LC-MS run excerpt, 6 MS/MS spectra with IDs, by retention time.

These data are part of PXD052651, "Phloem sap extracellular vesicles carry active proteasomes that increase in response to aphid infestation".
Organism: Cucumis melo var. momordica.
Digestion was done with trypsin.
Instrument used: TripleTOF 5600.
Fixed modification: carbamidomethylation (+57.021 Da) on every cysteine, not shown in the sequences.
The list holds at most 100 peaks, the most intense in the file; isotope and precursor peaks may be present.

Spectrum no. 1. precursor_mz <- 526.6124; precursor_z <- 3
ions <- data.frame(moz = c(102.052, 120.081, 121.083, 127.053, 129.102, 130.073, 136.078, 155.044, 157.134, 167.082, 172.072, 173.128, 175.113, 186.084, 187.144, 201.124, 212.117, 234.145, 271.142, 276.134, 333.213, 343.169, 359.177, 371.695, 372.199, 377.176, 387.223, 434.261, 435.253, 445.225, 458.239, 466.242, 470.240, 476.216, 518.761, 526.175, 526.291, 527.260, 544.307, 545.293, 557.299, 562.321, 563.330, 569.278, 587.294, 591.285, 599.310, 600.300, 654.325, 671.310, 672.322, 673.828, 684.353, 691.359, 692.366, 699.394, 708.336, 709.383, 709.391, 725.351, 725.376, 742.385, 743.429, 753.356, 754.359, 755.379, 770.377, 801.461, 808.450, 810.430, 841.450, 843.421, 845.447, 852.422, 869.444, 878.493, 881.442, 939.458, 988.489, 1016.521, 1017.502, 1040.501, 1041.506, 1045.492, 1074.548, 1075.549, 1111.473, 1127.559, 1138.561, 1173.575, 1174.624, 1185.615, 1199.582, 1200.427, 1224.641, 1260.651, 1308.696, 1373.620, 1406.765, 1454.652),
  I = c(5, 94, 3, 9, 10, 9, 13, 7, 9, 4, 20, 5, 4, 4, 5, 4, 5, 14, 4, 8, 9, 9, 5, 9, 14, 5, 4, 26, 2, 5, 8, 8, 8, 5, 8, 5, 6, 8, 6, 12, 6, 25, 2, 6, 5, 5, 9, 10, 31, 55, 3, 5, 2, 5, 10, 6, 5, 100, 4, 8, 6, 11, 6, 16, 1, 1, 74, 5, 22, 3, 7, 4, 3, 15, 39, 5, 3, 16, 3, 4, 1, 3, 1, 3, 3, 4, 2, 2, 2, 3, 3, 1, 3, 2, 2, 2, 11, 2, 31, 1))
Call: GNVERDVVFQTVSK - 0.99
Peak annotations: 234.145 y2; 333.213 y3; 434.261 y4; 562.321 y5; 709.391 y6; 808.450 y7; 1406.765 y12; 172.072 b2; 271.142 b3; 671.310 b6; 770.377 b7; 869.444 b8; 1016.521 b9; 129.102 y1-H2O; 544.307 y5-H2O; 545.293 y5-NH3; 692.366 y6-NH3; 155.044 b2-NH3; 753.356 b7-NH3; 377.176 b7-NH3++; 852.422 b8-NH3; 1127.559 b10-NH3; 742.385 a7; 841.450 a8; 173.128 TV-CO internal; 201.124 TV internal; 276.134 FQ internal; 120.081 imm. F; 121.083 imm. F isotope; 754.359 b7-NH3 isotope

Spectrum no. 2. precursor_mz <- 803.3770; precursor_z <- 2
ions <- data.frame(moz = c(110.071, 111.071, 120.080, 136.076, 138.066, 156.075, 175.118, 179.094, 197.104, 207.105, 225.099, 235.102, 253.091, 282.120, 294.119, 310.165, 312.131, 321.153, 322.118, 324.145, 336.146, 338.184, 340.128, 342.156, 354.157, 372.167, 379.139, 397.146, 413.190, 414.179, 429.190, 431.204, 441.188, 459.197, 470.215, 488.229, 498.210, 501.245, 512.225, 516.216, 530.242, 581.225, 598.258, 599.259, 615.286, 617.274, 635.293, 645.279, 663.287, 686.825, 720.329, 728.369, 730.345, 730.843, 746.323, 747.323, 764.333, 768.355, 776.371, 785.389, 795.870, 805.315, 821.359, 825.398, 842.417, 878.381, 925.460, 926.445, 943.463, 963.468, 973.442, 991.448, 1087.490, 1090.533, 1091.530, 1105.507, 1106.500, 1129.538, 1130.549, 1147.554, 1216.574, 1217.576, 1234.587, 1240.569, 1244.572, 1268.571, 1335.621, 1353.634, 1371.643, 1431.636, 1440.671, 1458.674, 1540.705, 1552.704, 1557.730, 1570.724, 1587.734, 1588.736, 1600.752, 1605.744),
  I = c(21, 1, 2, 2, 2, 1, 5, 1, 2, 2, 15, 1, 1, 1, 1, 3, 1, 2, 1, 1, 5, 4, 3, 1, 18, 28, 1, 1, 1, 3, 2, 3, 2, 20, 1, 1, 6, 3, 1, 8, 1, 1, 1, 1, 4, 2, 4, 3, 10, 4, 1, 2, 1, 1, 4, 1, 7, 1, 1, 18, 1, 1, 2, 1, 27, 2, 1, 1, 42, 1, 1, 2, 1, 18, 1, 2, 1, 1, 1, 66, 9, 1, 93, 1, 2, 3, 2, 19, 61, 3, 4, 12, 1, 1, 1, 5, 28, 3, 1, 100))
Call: FSHSGFTGGLNYYR - 0.99
Peak annotations: 175.118 y1; 338.184 y2; 501.245 y3; 615.286 y4; 728.369 y5; 785.389 y6; 842.417 y7; 943.463 y8; 1090.533 y9; 1147.554 y10; 1234.587 y11; 1371.643 y12; 1458.674 y13; 372.167 b3; 459.197 b4; 516.216 b5; 663.287 b6; 764.333 b7; 821.359 b8; 878.381 b9; 1105.507 b11; 1268.571 b12; 1431.636 b13; 321.153 y2-NH3; 598.258 y4-NH3; 825.398 y7-NH3; 925.460 y8-H2O; 926.445 y8-NH3; 1129.538 y10-H2O; 1216.574 y11-H2O; 1353.634 y12-H2O; 1440.671 y13-H2O; 354.157 b3-H2O; 441.188 b4-H2O; 498.210 b5-H2O; 645.279 b6-H2O; 746.323 b7-H2O; 973.442 b10-H2O; 1087.490 b11-H2O; 431.204 a4; 635.293 a6; 1240.569 a12; 1605.744 parent; 197.104 SH-CO internal; 225.099 SH internal; 282.120 HSG internal; 294.119 SHS-H2O internal; 312.131 SHS internal; 429.190 HSGF internal; 110.071 imm. H; 120.080 imm. F; 136.076 imm. Y; 747.323 b7-H2O isotope; 1091.530 y9 isotope; 1130.549 y10-H2O isotope; 1217.576 y11-H2O isotope

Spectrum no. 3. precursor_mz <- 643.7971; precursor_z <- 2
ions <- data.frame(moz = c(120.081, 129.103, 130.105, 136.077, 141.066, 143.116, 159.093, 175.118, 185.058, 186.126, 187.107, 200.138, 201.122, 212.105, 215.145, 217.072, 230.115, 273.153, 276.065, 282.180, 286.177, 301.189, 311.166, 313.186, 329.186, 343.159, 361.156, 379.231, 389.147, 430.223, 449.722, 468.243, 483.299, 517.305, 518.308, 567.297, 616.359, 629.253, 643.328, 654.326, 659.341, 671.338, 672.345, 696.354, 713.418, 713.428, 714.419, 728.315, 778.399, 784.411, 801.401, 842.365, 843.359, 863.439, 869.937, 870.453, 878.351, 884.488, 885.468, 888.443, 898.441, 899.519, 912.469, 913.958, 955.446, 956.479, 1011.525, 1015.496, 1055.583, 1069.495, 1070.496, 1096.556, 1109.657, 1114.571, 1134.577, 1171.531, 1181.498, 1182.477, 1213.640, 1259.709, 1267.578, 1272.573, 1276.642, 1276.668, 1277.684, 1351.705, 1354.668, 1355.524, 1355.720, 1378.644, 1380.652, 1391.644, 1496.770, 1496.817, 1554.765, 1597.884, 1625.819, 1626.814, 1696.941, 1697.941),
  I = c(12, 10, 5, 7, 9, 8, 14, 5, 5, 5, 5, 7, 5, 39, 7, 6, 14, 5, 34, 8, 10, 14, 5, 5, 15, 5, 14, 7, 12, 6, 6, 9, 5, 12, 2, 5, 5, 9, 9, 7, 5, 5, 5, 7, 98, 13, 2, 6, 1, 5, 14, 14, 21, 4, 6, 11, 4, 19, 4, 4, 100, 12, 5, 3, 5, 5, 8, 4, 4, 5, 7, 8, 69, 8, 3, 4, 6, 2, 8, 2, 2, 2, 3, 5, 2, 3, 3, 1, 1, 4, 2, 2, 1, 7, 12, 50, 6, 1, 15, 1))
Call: CDIPFSYTQR - 0.99
Peak annotations: 175.118 y1; 567.297 y4; 654.326 y5; 801.401 y6; 898.441 y7; 449.722 y7++; 1011.525 y8; 276.065 b2; 389.147 b3; 361.156 a3; 120.081 imm. F; 136.077 imm. Y

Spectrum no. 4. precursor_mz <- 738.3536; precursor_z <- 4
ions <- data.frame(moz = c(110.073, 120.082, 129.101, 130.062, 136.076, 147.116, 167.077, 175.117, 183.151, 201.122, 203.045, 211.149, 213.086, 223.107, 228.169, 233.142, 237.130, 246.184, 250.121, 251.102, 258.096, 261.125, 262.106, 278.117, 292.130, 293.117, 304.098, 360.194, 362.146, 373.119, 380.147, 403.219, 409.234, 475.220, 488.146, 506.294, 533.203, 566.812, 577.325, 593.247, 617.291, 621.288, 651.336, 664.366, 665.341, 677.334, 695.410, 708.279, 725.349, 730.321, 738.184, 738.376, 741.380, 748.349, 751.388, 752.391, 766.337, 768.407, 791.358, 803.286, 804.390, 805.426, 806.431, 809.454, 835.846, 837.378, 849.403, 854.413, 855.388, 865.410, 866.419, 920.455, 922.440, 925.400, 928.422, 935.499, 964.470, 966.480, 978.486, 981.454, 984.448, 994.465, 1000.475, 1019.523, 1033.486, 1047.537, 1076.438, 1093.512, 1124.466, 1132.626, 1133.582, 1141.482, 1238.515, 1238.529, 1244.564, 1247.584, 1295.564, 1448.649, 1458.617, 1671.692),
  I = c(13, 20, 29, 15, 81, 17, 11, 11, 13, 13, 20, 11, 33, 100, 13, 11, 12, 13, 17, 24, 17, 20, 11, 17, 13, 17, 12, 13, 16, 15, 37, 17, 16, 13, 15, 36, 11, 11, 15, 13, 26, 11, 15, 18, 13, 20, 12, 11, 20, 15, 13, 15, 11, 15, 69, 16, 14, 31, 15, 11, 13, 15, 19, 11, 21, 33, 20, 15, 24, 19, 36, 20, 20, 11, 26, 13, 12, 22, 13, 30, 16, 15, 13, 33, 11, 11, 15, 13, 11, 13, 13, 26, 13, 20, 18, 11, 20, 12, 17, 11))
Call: SYEVTGNHQDLVLCSDIVDKCTVAAR - 0.90
Peak annotations: 175.117 y1; 677.334 y6; 805.426 y7; 403.219 y7++; 920.455 y8; 1019.523 y9; 1132.626 y10; 566.812 y10++; 804.390 y14++; 251.102 b2; 380.147 b3; 1244.564 b11; 223.107 a2; 110.073 imm. H; 136.076 imm. Y

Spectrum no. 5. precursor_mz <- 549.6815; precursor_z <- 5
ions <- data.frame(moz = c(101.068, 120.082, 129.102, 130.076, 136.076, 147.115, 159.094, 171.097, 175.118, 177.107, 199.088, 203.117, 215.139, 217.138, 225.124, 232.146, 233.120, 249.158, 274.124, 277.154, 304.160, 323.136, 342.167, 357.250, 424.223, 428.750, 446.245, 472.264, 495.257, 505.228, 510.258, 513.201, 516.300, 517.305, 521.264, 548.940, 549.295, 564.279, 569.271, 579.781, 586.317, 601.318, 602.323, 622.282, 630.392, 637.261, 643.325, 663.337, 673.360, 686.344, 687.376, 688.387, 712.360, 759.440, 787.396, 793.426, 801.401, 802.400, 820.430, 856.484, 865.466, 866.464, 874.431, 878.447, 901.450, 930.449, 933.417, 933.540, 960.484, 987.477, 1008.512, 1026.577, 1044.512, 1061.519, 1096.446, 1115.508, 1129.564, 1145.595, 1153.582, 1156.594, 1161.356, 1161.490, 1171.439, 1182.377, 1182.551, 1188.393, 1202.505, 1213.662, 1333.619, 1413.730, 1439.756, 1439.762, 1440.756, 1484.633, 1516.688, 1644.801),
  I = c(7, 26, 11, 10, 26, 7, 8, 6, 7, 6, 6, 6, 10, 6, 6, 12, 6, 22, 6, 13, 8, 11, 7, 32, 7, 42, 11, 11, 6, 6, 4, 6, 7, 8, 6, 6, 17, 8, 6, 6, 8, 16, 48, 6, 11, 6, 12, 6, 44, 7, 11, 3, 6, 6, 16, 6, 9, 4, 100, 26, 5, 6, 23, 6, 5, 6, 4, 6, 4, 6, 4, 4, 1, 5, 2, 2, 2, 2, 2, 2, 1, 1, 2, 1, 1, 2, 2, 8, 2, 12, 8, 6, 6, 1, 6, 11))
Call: KPVSHHDPYPHSYVLISWEDPLK - 0.90
Peak annotations: 147.115 y1; 357.250 y3; 601.318 y5; 787.396 y6; 874.431 y7; 801.401 b7; 1061.519 b9; 579.781 b10++; 1644.801 b14; 129.102 y1-H2O; 673.360 y11-NH3++; 136.076 imm. Y; 159.094 imm. W; 802.400 b7 isotope

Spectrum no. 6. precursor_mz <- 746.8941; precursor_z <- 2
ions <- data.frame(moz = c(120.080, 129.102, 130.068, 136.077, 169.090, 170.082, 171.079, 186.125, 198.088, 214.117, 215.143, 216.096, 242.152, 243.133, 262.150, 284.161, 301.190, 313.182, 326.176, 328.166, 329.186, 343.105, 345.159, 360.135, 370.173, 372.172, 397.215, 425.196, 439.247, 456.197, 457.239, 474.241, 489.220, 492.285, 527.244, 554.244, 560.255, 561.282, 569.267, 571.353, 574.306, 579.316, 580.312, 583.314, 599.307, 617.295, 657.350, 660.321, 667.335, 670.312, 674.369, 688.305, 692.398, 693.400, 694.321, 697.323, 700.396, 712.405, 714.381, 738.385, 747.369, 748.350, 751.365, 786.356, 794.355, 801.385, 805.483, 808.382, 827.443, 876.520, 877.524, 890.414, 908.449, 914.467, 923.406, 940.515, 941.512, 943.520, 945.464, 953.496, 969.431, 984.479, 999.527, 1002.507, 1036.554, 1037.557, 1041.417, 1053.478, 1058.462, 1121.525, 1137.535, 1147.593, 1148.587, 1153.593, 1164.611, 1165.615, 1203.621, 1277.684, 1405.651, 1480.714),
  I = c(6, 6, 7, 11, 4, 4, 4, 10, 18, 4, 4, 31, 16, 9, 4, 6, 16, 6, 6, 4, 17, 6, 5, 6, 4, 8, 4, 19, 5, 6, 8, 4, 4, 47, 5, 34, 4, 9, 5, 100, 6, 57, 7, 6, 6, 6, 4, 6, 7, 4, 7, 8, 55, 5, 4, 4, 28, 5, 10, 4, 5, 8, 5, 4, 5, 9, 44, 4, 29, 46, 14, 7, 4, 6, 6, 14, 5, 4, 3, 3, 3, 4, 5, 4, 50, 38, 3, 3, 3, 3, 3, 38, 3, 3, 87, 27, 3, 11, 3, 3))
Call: GSALQCAILSPTFK - 0.99
Peak annotations: 492.285 y4; 579.316 y5; 692.398 y6; 805.483 y7; 876.520 y8; 1036.554 y9; 1164.611 y10; 1277.684 y11; 216.096 b3; 329.186 b4; 457.239 b5; 688.305 b7; 801.385 b8; 914.467 b9; 129.102 y1-H2O; 1147.593 y10-NH3; 574.306 y10-NH3++; 198.088 b3-H2O; 984.479 b10-NH3; 301.190 a4; 738.385 parent-NH3++; 242.152 LQ internal; 345.159 CAI internal; 360.135 QCA internal; 120.080 imm. F; 693.400 y6 isotope; 877.524 y8 isotope; 1037.557 y9 isotope; 1148.587 y10-NH3 isotope; 1165.615 y10 isotope